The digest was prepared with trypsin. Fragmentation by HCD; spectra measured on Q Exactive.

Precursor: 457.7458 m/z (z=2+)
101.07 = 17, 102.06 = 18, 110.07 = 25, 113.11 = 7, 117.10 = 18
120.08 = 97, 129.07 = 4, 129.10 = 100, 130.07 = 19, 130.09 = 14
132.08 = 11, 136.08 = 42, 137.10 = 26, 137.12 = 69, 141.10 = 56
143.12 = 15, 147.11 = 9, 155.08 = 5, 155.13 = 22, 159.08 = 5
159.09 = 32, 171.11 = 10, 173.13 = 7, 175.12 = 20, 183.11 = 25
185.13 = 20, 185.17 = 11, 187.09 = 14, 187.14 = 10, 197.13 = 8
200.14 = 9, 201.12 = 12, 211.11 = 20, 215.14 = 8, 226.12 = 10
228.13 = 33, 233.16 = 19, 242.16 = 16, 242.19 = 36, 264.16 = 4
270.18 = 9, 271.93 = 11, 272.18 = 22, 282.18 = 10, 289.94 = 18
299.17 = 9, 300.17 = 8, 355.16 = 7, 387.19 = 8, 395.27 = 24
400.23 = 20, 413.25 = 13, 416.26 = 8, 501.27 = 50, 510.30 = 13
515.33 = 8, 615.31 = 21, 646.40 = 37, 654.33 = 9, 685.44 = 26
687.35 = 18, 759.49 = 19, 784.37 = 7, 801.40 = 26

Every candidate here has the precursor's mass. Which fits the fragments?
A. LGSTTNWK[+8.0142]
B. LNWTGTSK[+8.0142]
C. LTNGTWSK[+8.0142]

Option B. The b and y ion matches total 3 for A, 7 for B and 4 for C.

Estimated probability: 99%
Identified fragments: {"137.12": "y1-H2O", "155.13": "y1", "159.09": "Imm-W", "200.14": "a2", "211.11": "b2-NH3", "228.13": "b2", "242.16": "y2", "400.23": "y4", "501.27": "y5", "687.35": "y6", "784.37": "y7-NH3", "801.40": "y7"}